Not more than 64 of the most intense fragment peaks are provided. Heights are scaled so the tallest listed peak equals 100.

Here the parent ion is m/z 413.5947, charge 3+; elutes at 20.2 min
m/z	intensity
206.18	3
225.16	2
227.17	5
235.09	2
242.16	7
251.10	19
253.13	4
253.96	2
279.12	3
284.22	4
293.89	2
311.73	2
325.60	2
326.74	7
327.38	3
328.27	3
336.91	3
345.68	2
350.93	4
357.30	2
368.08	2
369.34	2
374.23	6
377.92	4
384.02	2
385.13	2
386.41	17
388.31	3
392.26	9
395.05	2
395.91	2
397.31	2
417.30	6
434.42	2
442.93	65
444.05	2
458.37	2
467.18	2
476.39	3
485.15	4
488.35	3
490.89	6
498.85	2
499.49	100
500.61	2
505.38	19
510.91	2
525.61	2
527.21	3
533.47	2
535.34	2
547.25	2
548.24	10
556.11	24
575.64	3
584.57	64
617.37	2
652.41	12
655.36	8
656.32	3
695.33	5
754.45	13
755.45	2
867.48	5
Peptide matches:
#1 AGLLIVQRNVR: 99%
PTMs: none
Theoretical neutral mass: 1237.7619 Da
Intensity explained: 60%
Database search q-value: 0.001
Protein match: Myosin-4 (unc-54, P02566)
Location: 818-828
Annotated peaks: 242.16 b3; 284.22 b6^2; 336.91 y5^2; 386.41 y6^2; 388.31 y3; 442.93 y7^2; 499.49 y8^2; 556.11 y9^2; 584.57 y10^2; 695.33 b7; 754.45 y6-17; 755.45 y6-17 M+1

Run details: Source organism: Caenorhabditis elegans. Experimental condition: strain: N2; genotype: wild type; material: whole worms; time: young adult; extract: amyloid enrichment (water-recovered, NaCl-precipitated insoluble fraction). Digestion was done with trypsin. Spectra from Orbitrap Fusion Lumos, fragmentation method HCD. Low-resolution MS/MS; allow 0.5 m/z on fragment masses.